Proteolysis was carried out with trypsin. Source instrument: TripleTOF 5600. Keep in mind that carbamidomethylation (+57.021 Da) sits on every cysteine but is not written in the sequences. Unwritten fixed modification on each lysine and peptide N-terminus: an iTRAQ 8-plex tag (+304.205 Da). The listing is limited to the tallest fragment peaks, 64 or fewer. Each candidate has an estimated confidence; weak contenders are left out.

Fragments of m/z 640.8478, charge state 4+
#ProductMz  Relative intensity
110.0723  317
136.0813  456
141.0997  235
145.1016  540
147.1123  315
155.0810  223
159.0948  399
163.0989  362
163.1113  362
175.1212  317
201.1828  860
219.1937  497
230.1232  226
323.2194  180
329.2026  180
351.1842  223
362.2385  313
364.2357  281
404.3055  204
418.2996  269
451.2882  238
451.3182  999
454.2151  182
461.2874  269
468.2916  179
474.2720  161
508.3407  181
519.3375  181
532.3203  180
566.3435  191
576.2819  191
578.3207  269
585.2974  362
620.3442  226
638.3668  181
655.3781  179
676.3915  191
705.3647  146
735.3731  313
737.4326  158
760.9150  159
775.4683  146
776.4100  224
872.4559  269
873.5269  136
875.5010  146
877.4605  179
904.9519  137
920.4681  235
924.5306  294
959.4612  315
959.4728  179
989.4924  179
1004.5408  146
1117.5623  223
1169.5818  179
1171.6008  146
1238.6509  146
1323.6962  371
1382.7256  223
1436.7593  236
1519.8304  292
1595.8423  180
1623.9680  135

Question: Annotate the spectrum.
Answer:
- 451.3182: y1
- 1323.6962: b10
- 585.2974: b8^2
- 110.0723: imm(H)
- 735.3731: b4
- 924.5306: y6
- 1519.8304: b12-H2O
- 872.4559: b5
- 1436.7593: b11
- 620.3442: b3
- 959.4728: b6

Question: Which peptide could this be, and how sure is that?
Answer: SLDDHSPLPGITVGDIGMK, high

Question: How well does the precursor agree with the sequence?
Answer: Calculated m/z 640.8530 implies an error of -8.1 ppm.

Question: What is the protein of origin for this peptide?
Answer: Acyl-coenzyme A oxidase (Ahy_Scaffold1g107098, A0A444WUN4), residues 210 to 228.

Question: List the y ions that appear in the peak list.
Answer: y1 and y6.